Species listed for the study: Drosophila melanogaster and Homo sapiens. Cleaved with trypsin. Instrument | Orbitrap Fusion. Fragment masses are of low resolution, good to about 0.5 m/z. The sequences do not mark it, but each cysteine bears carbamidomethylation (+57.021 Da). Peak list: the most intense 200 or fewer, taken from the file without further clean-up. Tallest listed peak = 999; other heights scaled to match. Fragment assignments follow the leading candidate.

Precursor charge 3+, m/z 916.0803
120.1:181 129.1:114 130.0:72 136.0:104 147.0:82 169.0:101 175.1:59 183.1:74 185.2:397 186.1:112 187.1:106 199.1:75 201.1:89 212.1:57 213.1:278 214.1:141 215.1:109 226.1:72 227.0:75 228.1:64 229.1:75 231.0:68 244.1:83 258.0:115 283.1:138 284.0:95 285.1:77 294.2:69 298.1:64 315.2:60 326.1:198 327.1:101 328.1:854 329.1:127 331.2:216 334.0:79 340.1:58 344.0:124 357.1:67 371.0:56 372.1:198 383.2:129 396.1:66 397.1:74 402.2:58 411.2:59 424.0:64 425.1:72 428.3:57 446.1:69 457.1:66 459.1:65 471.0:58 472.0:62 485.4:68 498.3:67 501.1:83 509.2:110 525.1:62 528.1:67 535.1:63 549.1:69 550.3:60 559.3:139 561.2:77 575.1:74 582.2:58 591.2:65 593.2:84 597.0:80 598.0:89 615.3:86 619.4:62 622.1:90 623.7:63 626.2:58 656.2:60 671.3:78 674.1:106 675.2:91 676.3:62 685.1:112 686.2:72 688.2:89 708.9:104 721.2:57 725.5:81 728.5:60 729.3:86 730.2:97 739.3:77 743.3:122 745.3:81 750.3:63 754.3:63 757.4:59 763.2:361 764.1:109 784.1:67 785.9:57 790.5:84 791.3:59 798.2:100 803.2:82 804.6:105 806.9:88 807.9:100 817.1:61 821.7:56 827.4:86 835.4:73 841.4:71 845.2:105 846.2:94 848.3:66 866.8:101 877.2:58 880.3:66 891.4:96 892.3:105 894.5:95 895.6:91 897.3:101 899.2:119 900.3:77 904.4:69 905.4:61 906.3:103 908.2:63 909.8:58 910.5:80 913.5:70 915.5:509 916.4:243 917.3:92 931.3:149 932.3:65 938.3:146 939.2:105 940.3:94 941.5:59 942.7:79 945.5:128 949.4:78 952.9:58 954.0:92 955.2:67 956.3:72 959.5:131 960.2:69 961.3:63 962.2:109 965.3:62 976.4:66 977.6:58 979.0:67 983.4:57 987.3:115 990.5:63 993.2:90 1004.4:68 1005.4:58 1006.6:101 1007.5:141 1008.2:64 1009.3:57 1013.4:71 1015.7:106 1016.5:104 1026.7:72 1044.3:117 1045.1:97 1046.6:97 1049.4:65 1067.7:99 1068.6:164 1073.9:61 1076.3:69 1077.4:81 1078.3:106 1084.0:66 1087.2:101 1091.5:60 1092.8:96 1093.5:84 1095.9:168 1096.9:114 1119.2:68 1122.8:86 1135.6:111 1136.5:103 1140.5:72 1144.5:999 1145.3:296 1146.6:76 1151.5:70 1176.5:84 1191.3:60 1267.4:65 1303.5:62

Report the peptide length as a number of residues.
23 residues long.

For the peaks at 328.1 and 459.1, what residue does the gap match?
Delta = 131.0; match: methionine (M) (residue mass 131.0).

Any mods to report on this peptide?
Negative.

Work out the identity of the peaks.
175.1 is y(1), 331.2 is y(3), 894.5 is y(15)^2, 1095.9 is y(18)^2, 1144.5 is y(19)^2, 213.1 is b(2), 328.1 is b(3), 459.1 is b(4), 1303.5 is b(11), 185.2 is a(2), 1176.5 is a(10), 763.2 is y(19)^3 or y(13)-18^2, 931.3 is y(8) or a(8), 120.1 is Imm-F

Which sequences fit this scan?
IVDMPCNEMNVDHFIQEVEDVGR (very strong, 99%)

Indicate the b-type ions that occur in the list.
b2, b3, b4 and b11.